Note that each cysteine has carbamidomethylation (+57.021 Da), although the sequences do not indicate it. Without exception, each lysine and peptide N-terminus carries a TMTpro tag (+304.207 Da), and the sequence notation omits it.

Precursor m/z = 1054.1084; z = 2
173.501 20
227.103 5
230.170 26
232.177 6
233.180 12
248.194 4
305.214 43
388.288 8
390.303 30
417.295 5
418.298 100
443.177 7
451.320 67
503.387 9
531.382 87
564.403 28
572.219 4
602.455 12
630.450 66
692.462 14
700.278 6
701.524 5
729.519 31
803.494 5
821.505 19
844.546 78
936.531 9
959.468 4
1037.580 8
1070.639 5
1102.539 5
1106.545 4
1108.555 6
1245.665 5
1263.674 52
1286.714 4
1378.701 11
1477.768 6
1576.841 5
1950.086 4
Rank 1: LLVVDPETDEQLK [firm]
Modified residues: only the fixed ones
Precursor error: -2.2 ppm
Cleavages seen: 11 of 12
From protein: Na(+)/H(+) exchange regulatory cofactor NHE-RF1 (Nherf1, Q9JJ19)
Location: 88-100
Assigned peaks:
| m/z | ion |
|---|---|
| 227.10 | int(PE) |
| 305.21 | cleaved tag |
| 390.30 | a1 |
| 418.30 | b1 |
| 443.18 | int(DPET) |
| 451.32 | y1 |
| 503.39 | a2 |
| 531.38 | b2 |
| 564.40 | y2 |
| 572.22 | int(PETDE) |
| 602.46 | a3 |
| 630.45 | b3 |
| 692.46 | y3 |
| 700.28 | int(PETDEQ) |
| 701.52 | a4 |
| 729.52 | b4 |
| 803.49 | y4-H2O |
| 821.51 | y4 |
| 844.55 | b5 |
| 936.53 | y5 |
| 1037.58 | y6 |
| 1070.64 | b7 |
| 1245.67 | y8-H2O |
| 1263.67 | y8 |
| 1286.71 | b9 |
| 1378.70 | y9 |
| 1477.77 | y10 |
| 1576.84 | y11 |

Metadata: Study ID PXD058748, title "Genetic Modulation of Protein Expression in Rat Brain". The sample was prepared from Rattus norvegicus. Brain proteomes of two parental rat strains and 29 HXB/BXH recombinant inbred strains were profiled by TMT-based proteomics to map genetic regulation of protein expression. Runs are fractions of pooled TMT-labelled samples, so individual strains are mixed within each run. The sample: material: whole brain. The enzyme used for digestion was trypsin. Instrument: Orbitrap Fusion; fragmentation: HCD.